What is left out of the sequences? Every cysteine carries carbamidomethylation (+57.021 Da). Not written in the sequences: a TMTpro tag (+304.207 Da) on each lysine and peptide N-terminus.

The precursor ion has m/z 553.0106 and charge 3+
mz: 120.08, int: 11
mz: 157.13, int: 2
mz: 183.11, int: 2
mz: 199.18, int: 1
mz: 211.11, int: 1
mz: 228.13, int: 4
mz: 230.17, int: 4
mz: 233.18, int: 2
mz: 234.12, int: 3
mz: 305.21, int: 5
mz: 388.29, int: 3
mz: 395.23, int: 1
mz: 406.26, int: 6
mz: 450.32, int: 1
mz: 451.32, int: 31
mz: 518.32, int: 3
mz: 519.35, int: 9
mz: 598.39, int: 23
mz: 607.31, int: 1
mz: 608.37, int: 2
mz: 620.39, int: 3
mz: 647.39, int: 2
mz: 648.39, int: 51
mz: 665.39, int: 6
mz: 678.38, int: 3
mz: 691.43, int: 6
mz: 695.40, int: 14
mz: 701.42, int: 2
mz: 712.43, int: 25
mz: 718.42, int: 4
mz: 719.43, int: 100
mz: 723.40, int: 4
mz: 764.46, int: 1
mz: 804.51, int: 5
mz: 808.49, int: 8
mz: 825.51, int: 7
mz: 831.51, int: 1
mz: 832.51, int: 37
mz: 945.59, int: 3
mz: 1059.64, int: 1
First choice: TLEAILNFK
ID confidence: 99%
PTMs: only the fixed ones
Elemental formula: C65[13C]14H131N13[15N]4O20
Calculated monoisotopic mass: 1656.0107 Da
Mass error: -0.5 ppm
Precursor neutral mass: 1656.010 Da
Order not fixed by the main ion series: none
Fragment assignments:
mz: 120.08, int: 11 = imm F
mz: 157.13, int: 2 = ?
mz: 183.11, int: 2 = ?
mz: 199.18, int: 1 = ?
mz: 211.11, int: 1 = ?
mz: 228.13, int: 4 = int. LN
mz: 230.17, int: 4 = ?
mz: 233.18, int: 2 = ?
mz: 234.12, int: 3 = ?
mz: 305.21, int: 5 = whole tag
mz: 388.29, int: 3 = ?
mz: 395.23, int: 1 = ?
mz: 406.26, int: 6 = b1
mz: 450.32, int: 1 = ?
mz: 451.32, int: 31 = y1
mz: 518.32, int: 3 = ?
mz: 519.35, int: 9 = b2
mz: 598.39, int: 23 = y2
mz: 607.31, int: 1 = ?
mz: 608.37, int: 2 = ?
mz: 620.39, int: 3 = a3
mz: 647.39, int: 2 = ?
mz: 648.39, int: 51 = b3
mz: 665.39, int: 6 = ?
mz: 678.38, int: 3 = ?
mz: 691.43, int: 6 = a4
mz: 695.40, int: 14 = y3-NH3
mz: 701.42, int: 2 = b4-H2O
mz: 712.43, int: 25 = y3
mz: 718.42, int: 4 = ?
mz: 719.43, int: 100 = b4
mz: 723.40, int: 4 = ?
mz: 764.46, int: 1 = ?
mz: 804.51, int: 5 = a5
mz: 808.49, int: 8 = y4-NH3
mz: 825.51, int: 7 = y4
mz: 831.51, int: 1 = ?
mz: 832.51, int: 37 = b5
mz: 945.59, int: 3 = b6
mz: 1059.64, int: 1 = b7

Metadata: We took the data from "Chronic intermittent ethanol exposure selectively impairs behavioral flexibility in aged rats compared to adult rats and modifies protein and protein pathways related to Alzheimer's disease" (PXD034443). organism=Rattus norvegicus. Digestion protease: trypsin. The instrument in this experiment was Q Exactive HF.